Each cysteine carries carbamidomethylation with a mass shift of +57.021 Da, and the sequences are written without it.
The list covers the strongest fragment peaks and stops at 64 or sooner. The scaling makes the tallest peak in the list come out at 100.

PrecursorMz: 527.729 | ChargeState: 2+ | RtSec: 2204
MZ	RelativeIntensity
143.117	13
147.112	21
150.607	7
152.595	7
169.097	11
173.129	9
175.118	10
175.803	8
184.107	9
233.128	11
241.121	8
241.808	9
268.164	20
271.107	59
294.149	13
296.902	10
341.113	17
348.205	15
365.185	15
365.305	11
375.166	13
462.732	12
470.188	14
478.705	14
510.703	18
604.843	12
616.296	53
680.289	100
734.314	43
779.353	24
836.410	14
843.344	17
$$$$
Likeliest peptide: NPYGEEAM(ox)K (near certain, 99%)
Theoretical neutral mass: 1053.4437 Da
Intensity explained: 43%
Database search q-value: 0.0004
Neutral mass: 1053.443 Da
Residues the ladder does not order: N1-P2, G4-E6
Fragment annotation: y6+ 680.289, y6-CH4SO+ 616.296, y7-CH4SO+ 779.353, y1+ 147.112, y7+ 843.344, y3+ 365.185, y2+ 294.149, b3+ 375.166, a2+ 184.107

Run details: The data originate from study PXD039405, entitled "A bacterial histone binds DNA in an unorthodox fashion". Sample conditions: organism: Bdellovibrio bacteriovorus; material: cells; extract: whole cell extract; method: Q Exactive, HCD, 120 min gradient. The peptides result from digestion with trypsin. Fragmented by HCD.